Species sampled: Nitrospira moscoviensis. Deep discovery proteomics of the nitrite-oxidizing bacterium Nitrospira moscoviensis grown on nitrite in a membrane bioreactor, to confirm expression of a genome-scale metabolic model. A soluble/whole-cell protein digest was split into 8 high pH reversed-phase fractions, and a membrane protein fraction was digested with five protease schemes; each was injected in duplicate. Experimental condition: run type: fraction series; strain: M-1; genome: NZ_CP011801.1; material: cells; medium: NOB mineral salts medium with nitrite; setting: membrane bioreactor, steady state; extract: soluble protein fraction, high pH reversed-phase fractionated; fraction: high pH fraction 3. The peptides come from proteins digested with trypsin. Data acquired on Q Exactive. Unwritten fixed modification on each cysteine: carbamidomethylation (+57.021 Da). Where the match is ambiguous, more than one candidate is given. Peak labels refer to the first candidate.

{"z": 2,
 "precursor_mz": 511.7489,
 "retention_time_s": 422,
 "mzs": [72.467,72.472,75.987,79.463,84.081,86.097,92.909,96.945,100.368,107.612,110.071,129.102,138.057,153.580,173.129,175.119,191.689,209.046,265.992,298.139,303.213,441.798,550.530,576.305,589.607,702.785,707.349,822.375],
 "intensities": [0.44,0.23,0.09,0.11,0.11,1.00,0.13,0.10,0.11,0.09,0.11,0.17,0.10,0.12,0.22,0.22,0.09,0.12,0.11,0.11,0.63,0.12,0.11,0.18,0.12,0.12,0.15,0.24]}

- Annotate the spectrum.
  84.08 = immonium K-NH3 | 86.10 = immonium L/I | 173.13 = a2 | 175.12 = y1 | 298.14 = b3-H2O | 303.21 = y2 | 576.31 = y5 | 707.35 = y6 | 822.38 = y7

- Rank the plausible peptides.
  LSDMTGDKR
Estimated confidence: 99%
Not ruled out: none